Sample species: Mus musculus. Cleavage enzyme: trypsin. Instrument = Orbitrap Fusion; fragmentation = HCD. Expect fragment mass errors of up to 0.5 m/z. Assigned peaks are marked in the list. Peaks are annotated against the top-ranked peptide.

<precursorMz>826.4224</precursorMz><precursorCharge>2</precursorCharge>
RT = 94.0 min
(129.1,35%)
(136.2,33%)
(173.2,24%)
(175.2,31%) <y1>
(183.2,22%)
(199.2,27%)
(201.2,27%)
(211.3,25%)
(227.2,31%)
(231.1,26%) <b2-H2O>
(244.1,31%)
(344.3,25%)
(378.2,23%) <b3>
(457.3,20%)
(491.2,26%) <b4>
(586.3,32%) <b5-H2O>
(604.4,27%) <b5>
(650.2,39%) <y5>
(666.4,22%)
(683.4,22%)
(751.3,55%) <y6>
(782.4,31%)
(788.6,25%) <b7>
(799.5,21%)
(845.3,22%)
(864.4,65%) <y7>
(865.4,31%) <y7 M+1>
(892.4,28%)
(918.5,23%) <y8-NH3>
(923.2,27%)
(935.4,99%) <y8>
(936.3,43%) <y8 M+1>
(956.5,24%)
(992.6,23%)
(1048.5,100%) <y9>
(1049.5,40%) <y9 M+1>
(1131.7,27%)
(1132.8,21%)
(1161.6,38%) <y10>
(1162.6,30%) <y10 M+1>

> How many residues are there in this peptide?
Number of residues: 14.

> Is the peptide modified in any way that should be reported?
No, none.

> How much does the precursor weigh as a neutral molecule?
1650.830 Da, obtained as 2 × (m/z − 1.00728).

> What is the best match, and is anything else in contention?
FTELLLAITNCEER - near certain, 99%

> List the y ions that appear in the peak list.
y1, y5, y6, y7, y8, y9 and y10.

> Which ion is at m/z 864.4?
The ion at m/z 864.4 is y7, corresponding to the last 7 residues (ITNCEER), charge 1+.

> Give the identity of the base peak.
The ion at m/z 1048.5 is y9, corresponding to the last 9 residues (LAITNCEER), charge 1+.